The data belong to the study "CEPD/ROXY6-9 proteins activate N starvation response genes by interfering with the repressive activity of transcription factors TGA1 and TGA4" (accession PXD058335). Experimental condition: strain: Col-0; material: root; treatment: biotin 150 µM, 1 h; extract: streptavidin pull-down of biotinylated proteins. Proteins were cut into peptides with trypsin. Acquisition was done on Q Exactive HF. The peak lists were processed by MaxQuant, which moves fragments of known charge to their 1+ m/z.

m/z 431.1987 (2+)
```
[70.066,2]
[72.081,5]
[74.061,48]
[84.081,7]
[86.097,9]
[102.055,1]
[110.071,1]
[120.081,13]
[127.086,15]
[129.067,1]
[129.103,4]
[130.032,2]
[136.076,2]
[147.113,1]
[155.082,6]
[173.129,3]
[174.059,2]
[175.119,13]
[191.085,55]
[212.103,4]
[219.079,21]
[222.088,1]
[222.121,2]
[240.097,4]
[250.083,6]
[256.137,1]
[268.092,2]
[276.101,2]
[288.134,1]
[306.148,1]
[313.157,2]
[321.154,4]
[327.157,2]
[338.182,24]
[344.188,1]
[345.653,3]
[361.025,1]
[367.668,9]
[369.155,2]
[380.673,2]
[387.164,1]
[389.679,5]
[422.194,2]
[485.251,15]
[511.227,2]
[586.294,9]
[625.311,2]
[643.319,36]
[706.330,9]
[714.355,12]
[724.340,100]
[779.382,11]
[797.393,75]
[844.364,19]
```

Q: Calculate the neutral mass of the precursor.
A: It is 860.383 Da, since (m/z − 1.00728) × 2 gives that value.

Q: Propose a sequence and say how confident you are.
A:
- M[Oxidation]AGTFYR (confident, 99%)

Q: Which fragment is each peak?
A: imm T 74.061; imm F 120.081; imm Y 136.076; b(2)-CH4SO 155.082; y(1) 175.119; a(2) 191.085; b(3)-CH4SO 212.103; b(2) 219.079; b(3) 276.101; y(5)-H2O++ 313.157; y(2)-NH3 321.154; y(2) 338.182; precursor-H2O++ 422.194; y(3) 485.251; y(4) 586.294; y(5)-H2O 625.311; y(5) 643.319; y(6) 714.355

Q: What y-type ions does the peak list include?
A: y1, y2, y3, y4, y5 and y6.